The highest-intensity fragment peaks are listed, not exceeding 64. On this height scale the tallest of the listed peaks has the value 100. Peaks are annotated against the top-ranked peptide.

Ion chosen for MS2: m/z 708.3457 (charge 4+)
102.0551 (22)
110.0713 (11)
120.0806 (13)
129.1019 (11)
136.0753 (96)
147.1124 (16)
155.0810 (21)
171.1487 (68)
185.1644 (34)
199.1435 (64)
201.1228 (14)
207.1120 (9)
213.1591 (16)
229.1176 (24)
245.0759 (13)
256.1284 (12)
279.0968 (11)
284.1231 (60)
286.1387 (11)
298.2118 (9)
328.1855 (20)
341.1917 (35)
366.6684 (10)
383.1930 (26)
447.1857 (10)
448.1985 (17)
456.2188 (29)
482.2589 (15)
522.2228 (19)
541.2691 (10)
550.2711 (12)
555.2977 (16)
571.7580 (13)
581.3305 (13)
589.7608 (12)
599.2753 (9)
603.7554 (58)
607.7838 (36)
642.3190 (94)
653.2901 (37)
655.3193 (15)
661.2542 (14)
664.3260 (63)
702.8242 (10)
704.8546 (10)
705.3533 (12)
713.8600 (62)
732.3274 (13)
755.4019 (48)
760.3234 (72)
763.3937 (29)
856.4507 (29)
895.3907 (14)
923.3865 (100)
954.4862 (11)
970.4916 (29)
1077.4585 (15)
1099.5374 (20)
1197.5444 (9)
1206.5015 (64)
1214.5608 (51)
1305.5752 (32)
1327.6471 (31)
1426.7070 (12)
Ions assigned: y1 +K (147.1124), y3 +GH (341.1917), y4 +D (456.2188), y6 +SV (642.3190), y7 +L (755.4019), y8 +T (856.4507), y9 +N (970.4916), y10 +E (1099.5374), y10(2+) (550.2711), y11 +D (1214.5608), y11(2+) (607.7838), y12 +L (1327.6471), y12(2+) (664.3260), y13 +V (1426.7070), y13(2+) (713.8600), y14(2+) +V (763.3937), y18(2+) (954.4862), b2 +YD (279.0968), b6 (661.2542), b7 +V (760.3234), b8 +Y (923.3865), b10 +PG (1077.4585), b11 +E (1206.5015), b11(2+) (603.7554), b12 +V (1305.5752), b12(2+) (653.2901), b13(2+) +V (702.8242), y1-H2O (129.1019), y10-H2O(2+) (541.2691), y11-NH3 (1197.5444), y11-NH3(2+) (599.2753), y12-H2O(2+) (655.3193), y13-H2O(2+) (704.8546), y13-NH3(2+) (705.3533), a7 (732.3274), a8 (895.3907), internal PG (155.0810), internal VV-CO (171.1487), internal VL-CO (185.1644), internal VV (199.1435), internal LS (201.1228), internal VL (213.1591), internal EV (229.1176), internal DE (245.0759), internal PGE (284.1231), internal GEV (286.1387), internal VVV (298.2118), internal EVV (328.1855), internal PGEV (383.1930), internal YPGE (447.1857), internal PGEVV (482.2589), internal PGEVVV (581.3305), imm. E (102.0551), imm. H (110.0713), imm. Y (136.0753)
ID: YDSTHGVYPGEVVVLDENTLSVDGHK [0.99]
Formula: C124H188N32O44 | Calculated monoisotopic mass: 2829.3457 Da | Intensity explained: 93% | Bonds covered: 18 of 25

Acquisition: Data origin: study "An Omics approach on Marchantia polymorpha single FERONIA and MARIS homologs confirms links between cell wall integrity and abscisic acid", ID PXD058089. The sample analysed here came from Marchantia polymorpha. Recorded for this sample: run type: fraction series; material: thallus with rhizoids; pooled conditions: Tak-1, Tak-2, Mpfer-1, Mpmri-1; extract: strong cation exchange fractionation; fraction: SCX fraction 8. Digestion: trypsin. Spectra from Q Exactive Plus, fragmentation method HCD.